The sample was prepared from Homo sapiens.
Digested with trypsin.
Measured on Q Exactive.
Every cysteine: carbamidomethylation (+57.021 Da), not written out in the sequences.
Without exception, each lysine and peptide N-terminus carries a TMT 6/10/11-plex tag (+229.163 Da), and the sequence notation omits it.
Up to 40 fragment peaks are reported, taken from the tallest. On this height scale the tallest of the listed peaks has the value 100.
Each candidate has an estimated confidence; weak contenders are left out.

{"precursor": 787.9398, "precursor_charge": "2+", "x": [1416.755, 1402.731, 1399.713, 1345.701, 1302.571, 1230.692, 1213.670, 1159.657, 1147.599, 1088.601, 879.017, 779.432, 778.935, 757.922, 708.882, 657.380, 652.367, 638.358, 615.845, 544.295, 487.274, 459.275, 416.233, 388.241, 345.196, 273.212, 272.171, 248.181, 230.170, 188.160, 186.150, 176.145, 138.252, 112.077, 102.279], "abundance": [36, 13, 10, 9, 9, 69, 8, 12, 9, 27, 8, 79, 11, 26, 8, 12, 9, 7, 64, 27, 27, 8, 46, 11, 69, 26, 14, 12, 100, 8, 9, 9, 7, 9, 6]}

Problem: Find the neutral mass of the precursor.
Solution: Neutral mass: 1573.865 Da; formula: (m/z − 1.00728) × 2.

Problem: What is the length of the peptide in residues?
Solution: 10 amino acid residues.

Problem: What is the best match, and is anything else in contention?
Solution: DAAGLECKPR (confidence 99%)

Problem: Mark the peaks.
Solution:
* 230.170 = whole tag
* 272.171 = y2
* 345.196 = b1
* 388.241 = a2
* 416.233 = b2
* 459.275 = a3
* 487.274 = b3
* 544.295 = b4
* 615.845 = y9 2+
* 652.367 = b8 2+
* 657.380 = b5
* 778.935 = prec-H2O 2+
* 779.432 = prec-NH3 2+
* 1088.601 = y7
* 1159.657 = y8
* 1213.670 = y9-NH3
* 1230.692 = y9

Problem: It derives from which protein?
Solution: Serrate RNA effector molecule homolog (SRRT, Q9BXP5), residues 406 to 415.

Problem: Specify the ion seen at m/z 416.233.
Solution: The peak at m/z 416.233 is the ion b2, which here means the first 2 residues (DA), charge 1+.